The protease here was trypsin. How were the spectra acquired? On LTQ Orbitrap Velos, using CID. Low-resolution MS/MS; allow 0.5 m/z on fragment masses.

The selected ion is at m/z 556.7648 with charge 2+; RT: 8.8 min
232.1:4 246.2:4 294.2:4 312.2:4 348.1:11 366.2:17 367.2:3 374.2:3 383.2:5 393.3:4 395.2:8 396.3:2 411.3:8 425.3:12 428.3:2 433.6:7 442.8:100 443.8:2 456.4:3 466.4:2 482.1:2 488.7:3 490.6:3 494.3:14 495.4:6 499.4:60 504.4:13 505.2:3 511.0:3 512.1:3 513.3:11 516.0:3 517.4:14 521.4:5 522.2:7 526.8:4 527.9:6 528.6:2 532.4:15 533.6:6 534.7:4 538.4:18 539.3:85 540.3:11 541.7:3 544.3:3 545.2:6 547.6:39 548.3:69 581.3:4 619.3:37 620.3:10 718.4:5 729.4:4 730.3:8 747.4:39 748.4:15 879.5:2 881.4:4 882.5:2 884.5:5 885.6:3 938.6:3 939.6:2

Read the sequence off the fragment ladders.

The precursor sits at m/z 556.7648 with charge 2+, so the neutral mass is 1111.515 Da.

With water plus a proton (19.018) as the starting point, the y ladder from the C-terminus reads:
y2 232.1: +213.1 = maybe G + R, or N + V; order not shown
y3 395.2: +163.1 = Y
y4 532.4: +137.2 = H
y5 619.3: +86.9 = S
y6 747.4: +128.1 = K/Q
Last y ion to MH+: 365.1 = residues not identified by this step

b series, read from the N-terminus, beginning at a proton (1.007):
b ion 366.2: +365.2 = residues not identified by this step
b ion 494.3: +128.1 = K/Q
b ion 581.3: +87.0 = S
b ion 718.4: +137.1 = H
b ion 881.4: +163.0 = Y
b ion 938.6: +57.2 = G
Interval from the last b ion to the full peptide (MH+ less H2O): 155.9 = R

Putting the steps together: <gap 365.2>(K/Q)SHYGR. This is not a full sequence.

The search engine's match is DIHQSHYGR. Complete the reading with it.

DIH weighs 365.170, for the gap of 365.2.
Whole peptide: calculated 1111.516 Da, measured 1111.515.

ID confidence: firm
Annotated peaks:
* 232.1 = y2 +GR
* 395.2 = y3 +Y
* 532.4 = y4 +H
* 619.3 = y5 +S
* 747.4 = y6 +Q
* 374.2 = y6++
* 442.8 = y7++ +H
* 499.4 = y8++ +I
* 366.2 = b3 +DIH
* 494.3 = b4 +Q
* 581.3 = b5 +S
* 718.4 = b6 +H
* 881.4 = b7 +Y
* 938.6 = b8 +G
* 729.4 = y6-H2O
* 730.3 = y6-NH3
* 348.1 = b3-H2O
* 547.6 = precursor-H2O++
* 367.2 = b3 13C
* 396.3 = y3 13C
* 495.4 = b4 13C
* 620.3 = y5 13C
* 748.4 = y6 13C
* 882.5 = b7 13C
* 939.6 = b8 13C